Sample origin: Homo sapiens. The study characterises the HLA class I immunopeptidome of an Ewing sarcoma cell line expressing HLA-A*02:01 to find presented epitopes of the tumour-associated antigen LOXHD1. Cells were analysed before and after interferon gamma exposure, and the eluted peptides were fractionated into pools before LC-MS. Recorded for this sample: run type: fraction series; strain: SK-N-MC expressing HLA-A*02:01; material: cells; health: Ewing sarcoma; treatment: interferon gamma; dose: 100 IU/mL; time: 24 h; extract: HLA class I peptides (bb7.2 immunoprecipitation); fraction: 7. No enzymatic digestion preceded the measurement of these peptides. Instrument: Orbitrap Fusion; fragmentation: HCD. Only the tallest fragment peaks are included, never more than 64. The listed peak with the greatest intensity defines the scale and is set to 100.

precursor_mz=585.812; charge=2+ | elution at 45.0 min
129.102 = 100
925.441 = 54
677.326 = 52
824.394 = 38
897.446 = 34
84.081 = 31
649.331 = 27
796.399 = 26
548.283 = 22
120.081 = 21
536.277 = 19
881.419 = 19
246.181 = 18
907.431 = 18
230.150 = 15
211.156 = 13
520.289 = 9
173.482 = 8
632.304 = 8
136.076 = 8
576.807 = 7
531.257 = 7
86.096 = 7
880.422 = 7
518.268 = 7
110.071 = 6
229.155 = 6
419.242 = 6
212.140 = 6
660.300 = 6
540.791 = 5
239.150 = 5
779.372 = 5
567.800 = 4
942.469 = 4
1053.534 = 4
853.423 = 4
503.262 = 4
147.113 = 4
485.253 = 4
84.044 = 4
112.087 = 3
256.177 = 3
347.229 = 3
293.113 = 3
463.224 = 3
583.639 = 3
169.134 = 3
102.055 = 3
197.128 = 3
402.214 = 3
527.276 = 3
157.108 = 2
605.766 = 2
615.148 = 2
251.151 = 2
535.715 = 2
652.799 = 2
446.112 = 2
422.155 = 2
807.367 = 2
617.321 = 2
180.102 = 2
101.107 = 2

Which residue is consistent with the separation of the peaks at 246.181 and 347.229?
A residue mass of 101.048, that of threonine (T), matches the observed gap of 101.048.

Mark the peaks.
y2	246.181
y3	347.229
b2	256.177
b3	419.242
b4	548.283
b5	677.326
b6	824.394
b7	925.441
b7²⁺	463.224
b8	1053.534
b8²⁺	527.276
y2-NH3	229.155
b2-NH3	239.150
b3-NH3	402.214
b4-NH3	531.257
b5-NH3	660.300
b6-NH3	807.367
b7-H2O	907.431
b8-H2O²⁺	518.268
a4	520.289
a5	649.331
a6	796.399
a7	897.446
parent-H2O²⁺	576.807
internal TK-H2O	212.140
internal TK	230.150
internal YE	293.113
internal YEE	422.155
imm. E-H2O	84.044
imm. K-NH3	84.081
imm. K	101.107
imm. E	102.055
imm. R-NH3	112.087
imm. F	120.081
imm. Y	136.076

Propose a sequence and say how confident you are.
RVYEEFTKV
Certainty: secure

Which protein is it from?
Integrator complex subunit 4 (INTS4, Q96HW7), residues 8 to 16.

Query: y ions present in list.
y2 and y3.